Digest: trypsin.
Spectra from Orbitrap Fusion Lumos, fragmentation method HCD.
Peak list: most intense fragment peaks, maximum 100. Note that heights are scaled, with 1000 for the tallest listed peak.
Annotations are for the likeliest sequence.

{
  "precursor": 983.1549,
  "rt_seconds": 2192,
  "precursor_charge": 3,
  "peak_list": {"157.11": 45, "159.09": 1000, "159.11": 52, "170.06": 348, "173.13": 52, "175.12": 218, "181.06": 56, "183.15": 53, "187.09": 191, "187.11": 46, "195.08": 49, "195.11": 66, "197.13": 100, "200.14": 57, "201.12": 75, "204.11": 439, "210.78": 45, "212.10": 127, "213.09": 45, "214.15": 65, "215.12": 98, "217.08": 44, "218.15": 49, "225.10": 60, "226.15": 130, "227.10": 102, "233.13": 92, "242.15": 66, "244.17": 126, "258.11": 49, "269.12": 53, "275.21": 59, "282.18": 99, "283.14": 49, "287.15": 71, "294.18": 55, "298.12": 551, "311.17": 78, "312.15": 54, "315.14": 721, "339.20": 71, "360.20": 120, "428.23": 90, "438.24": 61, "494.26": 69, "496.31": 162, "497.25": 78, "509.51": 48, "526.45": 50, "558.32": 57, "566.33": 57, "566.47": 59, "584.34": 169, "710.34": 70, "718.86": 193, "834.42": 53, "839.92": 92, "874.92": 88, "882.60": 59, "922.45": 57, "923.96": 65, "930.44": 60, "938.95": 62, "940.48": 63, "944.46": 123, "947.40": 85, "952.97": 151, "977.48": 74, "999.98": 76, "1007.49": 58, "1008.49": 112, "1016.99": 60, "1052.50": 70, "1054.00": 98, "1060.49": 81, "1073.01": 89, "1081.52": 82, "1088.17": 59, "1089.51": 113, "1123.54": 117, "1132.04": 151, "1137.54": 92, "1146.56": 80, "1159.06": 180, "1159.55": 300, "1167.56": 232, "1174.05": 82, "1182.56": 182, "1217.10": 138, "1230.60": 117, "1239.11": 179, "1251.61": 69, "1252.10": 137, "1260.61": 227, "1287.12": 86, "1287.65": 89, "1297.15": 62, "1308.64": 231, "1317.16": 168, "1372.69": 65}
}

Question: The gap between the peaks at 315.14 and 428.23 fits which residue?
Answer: The gap is 113.09, which matches leucine or isoleucine (L/I), residue mass 113.08.

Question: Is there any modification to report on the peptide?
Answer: No reportable modification.

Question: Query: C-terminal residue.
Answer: R, that is, arginine.

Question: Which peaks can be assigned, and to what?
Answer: 175.12 y1 +R, 360.20 y3 +GQ, 940.48 y8, 718.86 y13^2+, 839.92 y15^2+ +LE, 952.97 y17^2+ +PE, 1016.99 y18^2+ +Q, 1081.52 y19^2+ +E, 1132.04 y20^2+ +T, 1167.56 y21^2+ +A, 1217.10 y22^2+ +V, 1260.61 y23^2+ +S, 1317.16 y24^2+ +L, 315.14 b2 +WQ, 428.23 b3 +L, 157.11 y1-H2O, 710.34 y13-NH3^2+, 944.46 y17-NH3^2+, 1008.49 y18-NH3^2+, 1073.01 y19-NH3^2+, 1159.06 y21-NH3^2+, 1252.10 y23-NH3^2+, 1308.64 y24-NH3^2+, 1372.69 y25-NH3^2+, 298.12 b2-NH3, 497.25 b4-H2O, 1123.54 b10-NH3, 1251.61 b11-H2O, 287.15 a2, 977.48 precursor-NH3^3+, 159.11 int. SV-CO, 173.13 int. LS-CO, 187.11 int. SV, 201.12 int. LS, 214.15 int. QL-CO, 227.10 int. PE, 242.15 int. QL, 258.11 int. EQ, 159.09 imm. W, 1159.55 y21-NH3^2+ 13C

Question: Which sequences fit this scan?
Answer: {"WQLSVATEQPELEGPREGYGGFRGQR": "99%"}

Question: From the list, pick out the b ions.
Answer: b2 and b3.

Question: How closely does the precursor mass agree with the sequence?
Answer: Calculation gives m/z 983.1530, hence an error of +1.9 ppm.

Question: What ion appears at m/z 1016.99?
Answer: The ion at m/z 1016.99 is y18^2+, corresponding to the last 18 residues (QPELEGPREGYGGFRGQR), charge 2+.